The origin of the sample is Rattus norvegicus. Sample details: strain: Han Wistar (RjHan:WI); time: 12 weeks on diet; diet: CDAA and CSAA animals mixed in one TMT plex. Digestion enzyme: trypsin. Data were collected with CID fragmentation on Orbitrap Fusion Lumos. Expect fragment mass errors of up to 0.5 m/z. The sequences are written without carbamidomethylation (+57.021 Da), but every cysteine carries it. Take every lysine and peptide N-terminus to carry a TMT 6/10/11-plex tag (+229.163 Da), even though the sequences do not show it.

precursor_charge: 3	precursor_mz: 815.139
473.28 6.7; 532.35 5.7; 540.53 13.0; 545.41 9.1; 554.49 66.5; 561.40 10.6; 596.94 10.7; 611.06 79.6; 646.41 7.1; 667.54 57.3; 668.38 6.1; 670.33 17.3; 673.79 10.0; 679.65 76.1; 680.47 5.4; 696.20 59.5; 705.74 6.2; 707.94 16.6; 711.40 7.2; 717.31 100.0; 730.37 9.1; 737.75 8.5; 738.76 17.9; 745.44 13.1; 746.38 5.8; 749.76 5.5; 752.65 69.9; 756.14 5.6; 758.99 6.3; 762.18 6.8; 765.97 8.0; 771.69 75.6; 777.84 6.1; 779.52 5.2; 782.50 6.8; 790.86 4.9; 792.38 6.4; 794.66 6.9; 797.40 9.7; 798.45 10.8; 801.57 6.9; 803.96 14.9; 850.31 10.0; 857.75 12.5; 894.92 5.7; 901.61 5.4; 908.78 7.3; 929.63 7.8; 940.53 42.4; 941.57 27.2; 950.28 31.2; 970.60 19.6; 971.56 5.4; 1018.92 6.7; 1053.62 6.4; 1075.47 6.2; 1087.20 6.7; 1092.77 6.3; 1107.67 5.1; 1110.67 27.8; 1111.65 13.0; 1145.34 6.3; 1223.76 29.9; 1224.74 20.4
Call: FALPSPQHILGLPIGQHIYL - high, 99%
Theoretical neutral mass: 2442.3990 Da
Intensity explained: 75%
Cleavages seen: 13 of 19
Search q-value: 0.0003
Organism: Rattus norvegicus
Neutral mass: 2442.395 Da
Peak labels:
m/z 545.41: y4
m/z 554.49: b8++
m/z 561.40: b3
m/z 611.06: b9++
m/z 667.54: b10++
m/z 679.65: b17+++
m/z 696.20: b11++
m/z 717.31: b18+++
m/z 730.37: y6
m/z 737.75: y13++
m/z 745.44: b5
m/z 746.38: b5 isotope
m/z 752.65: b12++
m/z 771.69: b19+++
m/z 850.31: y15++
m/z 857.75: b14++
m/z 940.53: y8
m/z 941.57: y8 isotope
m/z 950.28: b16++
m/z 970.60: b7
m/z 971.56: b7 isotope
m/z 1053.62: y9
m/z 1107.67: b8
m/z 1110.67: y10
m/z 1111.65: y10 isotope
m/z 1223.76: y11
m/z 1224.74: y11 isotope